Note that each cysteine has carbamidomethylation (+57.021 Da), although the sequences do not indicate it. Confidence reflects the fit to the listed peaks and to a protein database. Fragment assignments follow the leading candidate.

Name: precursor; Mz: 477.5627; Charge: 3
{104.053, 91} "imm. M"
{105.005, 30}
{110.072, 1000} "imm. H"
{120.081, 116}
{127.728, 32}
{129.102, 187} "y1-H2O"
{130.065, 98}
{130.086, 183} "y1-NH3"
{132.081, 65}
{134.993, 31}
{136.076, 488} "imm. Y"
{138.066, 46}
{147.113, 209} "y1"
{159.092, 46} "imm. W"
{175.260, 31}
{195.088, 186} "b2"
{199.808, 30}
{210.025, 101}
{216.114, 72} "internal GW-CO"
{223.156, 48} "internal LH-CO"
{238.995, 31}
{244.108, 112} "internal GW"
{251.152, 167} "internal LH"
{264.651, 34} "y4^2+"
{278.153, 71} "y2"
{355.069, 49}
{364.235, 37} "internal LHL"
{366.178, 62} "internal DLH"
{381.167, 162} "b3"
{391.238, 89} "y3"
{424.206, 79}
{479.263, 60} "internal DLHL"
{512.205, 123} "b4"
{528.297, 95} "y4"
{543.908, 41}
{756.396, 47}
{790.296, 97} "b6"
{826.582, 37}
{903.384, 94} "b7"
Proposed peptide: HGWMYDLHLMK
Posterior probability: 99%
Other candidates: -
Calculated monoisotopic mass: 1429.6635 Da | Precursor mass error: +1.9 ppm | Explained intensity: 81% | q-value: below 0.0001 | Source protein: Pentacotripeptide-repeat region of PRORP domain-containing protein (LtaPh_2904451, A0A640KL19) | Position in protein: 397-407 | Order not shown by the fragments: H1-G2, Y5-D6

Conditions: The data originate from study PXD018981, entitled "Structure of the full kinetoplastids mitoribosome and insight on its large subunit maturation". Organisms in this study: Leishmania tarentolae and Trypanosoma cruzi cruzi. The protease used was trypsin. Measured on Q Exactive (HCD).